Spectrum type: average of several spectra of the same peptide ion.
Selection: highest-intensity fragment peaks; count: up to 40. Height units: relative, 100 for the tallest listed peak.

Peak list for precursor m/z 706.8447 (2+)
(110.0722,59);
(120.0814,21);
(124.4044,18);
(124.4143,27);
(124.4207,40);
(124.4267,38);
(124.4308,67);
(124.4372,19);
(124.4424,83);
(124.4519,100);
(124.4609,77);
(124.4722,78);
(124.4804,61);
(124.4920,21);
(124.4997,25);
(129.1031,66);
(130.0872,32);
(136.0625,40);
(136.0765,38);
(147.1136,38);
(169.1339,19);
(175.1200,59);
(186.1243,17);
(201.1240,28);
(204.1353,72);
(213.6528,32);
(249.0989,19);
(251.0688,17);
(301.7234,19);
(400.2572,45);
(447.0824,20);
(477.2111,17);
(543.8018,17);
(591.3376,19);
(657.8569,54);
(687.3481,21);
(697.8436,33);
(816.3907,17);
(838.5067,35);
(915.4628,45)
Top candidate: DLEH[+79.9663]PIEVPVGK
Estimated probability: 90%
Other candidates: n/a
Molecular formula: C60H98N15O22P
Theoretical neutral mass: 1411.6748 Da
Intensity explained: 31%
From protein: ATP synthase subunit beta (atpD, P0ABB4)
Species: Escherichia coli
Order not fixed by the main ion series: D1-H4, P5-V8, P9-V10
Peak labels: imm(H) at 110.0722; y1-H2O at 129.1031; y1-NH3 at 130.0872; y1 at 147.1136; y2-H2O at 186.1243; a2 at 201.1240; y2 at 204.1353; y4 at 400.2572; p-H3PO4++ at 657.8569; p-H2O++ at 697.8436; y8 at 838.5067

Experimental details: The sample was sourced from Escherichia coli. The spectra were recorded with HCD fragmentation.